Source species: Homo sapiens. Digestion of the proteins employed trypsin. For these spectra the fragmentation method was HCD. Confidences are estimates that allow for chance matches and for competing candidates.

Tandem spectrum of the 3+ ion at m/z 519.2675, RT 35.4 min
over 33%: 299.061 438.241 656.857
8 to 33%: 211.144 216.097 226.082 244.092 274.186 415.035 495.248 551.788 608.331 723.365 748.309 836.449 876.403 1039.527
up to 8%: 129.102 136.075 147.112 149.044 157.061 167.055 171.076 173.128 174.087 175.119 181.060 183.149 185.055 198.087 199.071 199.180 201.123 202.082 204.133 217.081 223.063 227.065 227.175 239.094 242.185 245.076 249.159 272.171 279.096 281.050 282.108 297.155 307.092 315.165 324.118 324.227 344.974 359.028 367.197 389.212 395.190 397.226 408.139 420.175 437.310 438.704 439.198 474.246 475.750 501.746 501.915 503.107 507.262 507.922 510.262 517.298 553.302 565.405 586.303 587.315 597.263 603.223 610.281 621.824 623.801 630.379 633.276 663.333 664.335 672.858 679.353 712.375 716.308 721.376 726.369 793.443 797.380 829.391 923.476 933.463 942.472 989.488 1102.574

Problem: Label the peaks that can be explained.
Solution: 175.119 is y1 +R; 274.186 is y2 +V; 389.212 is y3 +D; 633.276 is y5 +DE; 748.309 is y6 +D; 876.403 is y7 +K; 438.704 is y7^2+; 989.488 is y8 +I; 495.248 is y8^2+; 1102.574 is y9 +I; 551.788 is y9^2+; 608.331 is y10^2+ +L; 656.857 is y11^2+ +P; 438.241 is y11^3+; 721.376 is y12^2+ +E; 244.092 is b2 +NE; 712.375 is y12-H2O^2+; 226.082 is b2-H2O; 227.065 is b2-NH3; 324.118 is b3-NH3; 216.097 is a2; 183.149 is internal-PL-CO; 199.180 is internal-LI-CO; 211.144 is internal-PL; 217.081 is internal-DE-CO; 227.175 is internal-LI; 242.185 is internal-IK; 245.076 is internal-DE; 324.227 is internal-PLI; 437.310 is internal-PLII; 565.405 is internal-PLIIK

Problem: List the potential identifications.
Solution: NEPLIIKDDEDVR [99%]